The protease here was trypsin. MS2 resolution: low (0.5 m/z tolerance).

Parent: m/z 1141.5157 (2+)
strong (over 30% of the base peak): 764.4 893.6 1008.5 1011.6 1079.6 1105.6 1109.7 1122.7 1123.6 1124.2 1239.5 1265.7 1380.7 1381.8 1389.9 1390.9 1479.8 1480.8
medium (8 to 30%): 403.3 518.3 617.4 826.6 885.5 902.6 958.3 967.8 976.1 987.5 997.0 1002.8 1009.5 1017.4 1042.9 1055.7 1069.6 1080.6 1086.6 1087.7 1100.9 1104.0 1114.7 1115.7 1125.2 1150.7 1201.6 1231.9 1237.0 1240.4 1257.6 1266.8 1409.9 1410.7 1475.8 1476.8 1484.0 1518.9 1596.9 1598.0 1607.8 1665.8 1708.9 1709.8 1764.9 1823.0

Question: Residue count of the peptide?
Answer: Its length is 20 residues.

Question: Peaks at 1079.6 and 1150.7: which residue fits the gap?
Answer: Observed difference: 71.1. Matching residue: alanine (A). Residue mass: 71.0.

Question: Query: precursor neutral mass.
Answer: 2281.017 Da. Working: subtract the proton mass 1.00728 from the m/z, then multiply by 2.

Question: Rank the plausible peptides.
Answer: M(ox)IAQNTQVDDAADEFVDEVR 99%

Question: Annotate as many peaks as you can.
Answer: {"403.3": "y3 +EVR", "518.3": "y4 +D", "617.4": "y5 +V", "764.4": "y6 +F", "893.6": "y7 +E", "1008.5": "y8 +D", "1079.6": "y9 +A", "1150.7": "y10 +A", "1265.7": "y11 +D", "1380.7": "y12 +D", "1479.8": "y13 +V", "1607.8": "y14 +Q", "1708.9": "y15 +T", "1823.0": "y16 +N", "976.1": "y17++ +Q", "1011.6": "y18++ +A", "902.6": "b8", "1017.4": "b9 +D", "1389.9": "b13", "1518.9": "b14 +E", "1665.8": "b15 +F", "1764.9": "b16 +V", "885.5": "b8-NH3", "1115.7": "b10-NH3", "1257.6": "b12-NH3", "1009.5": "y8 isotope", "1080.6": "y9 isotope", "1266.8": "y11 isotope", "1381.8": "y12 isotope", "1480.8": "y13 isotope", "1709.8": "y15 isotope"}

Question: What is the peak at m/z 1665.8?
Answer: The peak at m/z 1665.8 belongs to b15, i.e. the first 15 residues (MIAQNTQVDDAADEF), charge 1+.

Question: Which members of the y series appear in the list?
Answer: y3, y4, y5, y6, y7, y8, y9, y10, y11, y12, y13, y14, y15, y16, y17 and y18.

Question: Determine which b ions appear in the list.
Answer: b8, b9, b13, b14, b15 and b16.